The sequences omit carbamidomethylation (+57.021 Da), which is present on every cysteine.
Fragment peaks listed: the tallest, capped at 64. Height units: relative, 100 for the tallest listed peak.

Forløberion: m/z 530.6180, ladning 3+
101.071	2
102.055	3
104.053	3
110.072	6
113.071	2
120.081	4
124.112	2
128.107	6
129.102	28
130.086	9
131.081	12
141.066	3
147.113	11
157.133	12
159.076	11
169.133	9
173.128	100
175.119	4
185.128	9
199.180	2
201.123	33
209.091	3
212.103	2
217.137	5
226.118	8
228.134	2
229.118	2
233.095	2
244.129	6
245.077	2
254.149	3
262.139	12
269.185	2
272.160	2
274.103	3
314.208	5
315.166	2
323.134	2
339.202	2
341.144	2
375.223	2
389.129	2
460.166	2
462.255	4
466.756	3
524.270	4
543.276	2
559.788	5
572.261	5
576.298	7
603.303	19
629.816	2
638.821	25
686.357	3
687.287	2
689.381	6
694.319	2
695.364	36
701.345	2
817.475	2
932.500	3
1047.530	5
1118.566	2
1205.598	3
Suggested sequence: SLLASADDKINSLDK
Conf.: 0.99
Elemental formula: C67H116N18O26
Calculated mass: 1588.8308 Da
Intensity explained: 82%
Backbone bonds with an ion: 13 of 14
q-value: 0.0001
Source protein: Major antigen, putative (Bma-lfi-1.1, A0A4E9FCT2)
Position in protein: 1050-1064
Measured neutral mass: 1588.832 Da
Residues the ladder does not order: S1-L2
Annotated peaks: [(173.13, "a2+"), (695.36, "y13++"), (201.12, "b2+"), (129.10, "y1-H2O+"), (638.82, "y12++"), (603.30, "y11++"), (262.14, "y2+"), (131.08, "int AS-CO"), (157.13, "int LA-CO"), (159.08, "int AS"), (147.11, "y1+"), (185.13, "int LA"), (130.09, "y1-NH3+"), (576.30, "y5+"), (689.38, "y6+"), (244.13, "y2-H2O+"), (314.21, "b3+"), (1047.53, "y9+"), (559.79, "y10++"), (462.26, "y4+"), (524.27, "y9++"), (274.10, "int SAD"), (686.36, "y13-H2O++"), (466.76, "y8++"), (1205.60, "y11+"), (254.15, "int LAS-H2O"), (932.50, "y8+"), (141.07, "int AS-H2O"), (389.13, "int SADD"), (228.13, "int IN"), (629.82, "y12-H2O++"), (817.48, "y7+"), (315.17, "int INS"), (1118.57, "y10+"), (375.22, "y3+"), (229.12, "int LD"), (272.16, "int LAS")]

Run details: The biological source of the sample is Brugia malayi. Sample details: material: whole worms; time: adult male; treatment: PNGase F deglycosylation in 18O water; extract: total tryptic peptides (no enrichment). The proteins underwent trypsin digestion. Recorded on Q Exactive.